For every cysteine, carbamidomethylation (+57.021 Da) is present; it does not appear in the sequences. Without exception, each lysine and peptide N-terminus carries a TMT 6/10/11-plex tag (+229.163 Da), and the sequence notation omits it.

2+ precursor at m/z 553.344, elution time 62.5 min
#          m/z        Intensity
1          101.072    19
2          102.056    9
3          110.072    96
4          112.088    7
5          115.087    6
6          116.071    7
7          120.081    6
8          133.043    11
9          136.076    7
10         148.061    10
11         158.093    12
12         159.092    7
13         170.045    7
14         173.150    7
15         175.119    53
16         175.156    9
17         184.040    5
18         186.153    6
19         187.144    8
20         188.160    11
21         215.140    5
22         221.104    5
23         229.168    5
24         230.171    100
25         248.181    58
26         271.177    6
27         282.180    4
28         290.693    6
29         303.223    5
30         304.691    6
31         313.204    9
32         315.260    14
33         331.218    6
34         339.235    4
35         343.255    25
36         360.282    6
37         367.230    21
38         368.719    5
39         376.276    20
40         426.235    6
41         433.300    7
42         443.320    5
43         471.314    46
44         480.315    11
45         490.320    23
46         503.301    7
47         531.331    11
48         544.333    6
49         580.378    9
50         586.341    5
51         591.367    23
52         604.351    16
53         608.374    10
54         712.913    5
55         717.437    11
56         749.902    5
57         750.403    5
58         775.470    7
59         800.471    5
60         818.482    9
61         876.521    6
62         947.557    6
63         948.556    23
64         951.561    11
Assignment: TTATLTIR
Probability: 0.99
Chemical formula: C45[13C]4H89N12[15N]O15; Calculated monoisotopic mass: 1104.6706 Da; Explained intensity: 29%; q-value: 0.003; From protein: Ig-like domain-containing protein (A0ABI0P7L9); Residues: 68-75; Species: Bos taurus; Precursor neutral mass: 1104.673 Da; Specificity: one end was not made by the enzyme; Order not shown by the fragments: T2-A3
Assigned peaks: Imm-R-NH3 = 112.088, y1-NH3 = 158.093, y1 = 175.119, tag ion = 230.171, y2-NH3 = 271.177, a1 = 303.223, b1 = 331.218, b3 = 503.301, prec-H2O++ = 544.333, b4-H2O = 586.341, b4 = 604.351, b5 = 717.437, y7 = 775.470, b6-H2O = 800.471, b6 = 818.482

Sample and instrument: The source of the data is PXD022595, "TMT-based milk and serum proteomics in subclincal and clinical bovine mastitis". The sample is from Bos taurus. BCA protein assay; 35 µg protein reduced (DTT), alkylated (IAA), acetone-precipitated, trypsin-digested; TMT sixplex labelling with pooled internal standard; DDA LC-MS/MS on Q Exactive. Sample conditions: material: serum. The digest was prepared with trypsin. The peptides were measured on Q Exactive.